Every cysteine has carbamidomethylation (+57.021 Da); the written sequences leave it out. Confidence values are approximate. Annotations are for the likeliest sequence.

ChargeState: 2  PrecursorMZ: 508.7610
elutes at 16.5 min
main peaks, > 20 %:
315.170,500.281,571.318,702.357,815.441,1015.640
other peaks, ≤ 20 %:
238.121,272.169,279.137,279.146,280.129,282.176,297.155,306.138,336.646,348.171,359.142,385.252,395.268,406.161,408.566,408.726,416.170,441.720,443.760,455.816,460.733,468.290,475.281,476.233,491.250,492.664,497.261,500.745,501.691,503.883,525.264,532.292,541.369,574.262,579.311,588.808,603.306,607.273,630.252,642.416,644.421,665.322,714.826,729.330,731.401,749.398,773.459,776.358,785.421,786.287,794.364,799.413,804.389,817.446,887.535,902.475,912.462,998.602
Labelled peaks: 272.169 y2; 297.155 b3-H2O; 385.252 y3; 500.281 y4; 571.318 y5; 702.357 y6; 815.441 y7; 902.475 y8
Proposed sequence: NSLMADIPR (99%)
PTMs: none; Molecular formula: C42H73N13O14S; Calculated monoisotopic mass: 1015.5121 Da; Bonds covered: 7 of 8; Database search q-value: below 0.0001

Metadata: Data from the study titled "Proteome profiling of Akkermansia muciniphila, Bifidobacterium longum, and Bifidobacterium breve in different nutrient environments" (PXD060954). The biological material was derived from Akkermansia muciniphila ATCC BAA-835. Conditions of this sample: strain: ATCC BAA-835; treatment: monoculture; medium: BHI base medium; material: cell pellet; time: 24 h. Digested with trypsin. Mass spectrometer: timsTOF Pro.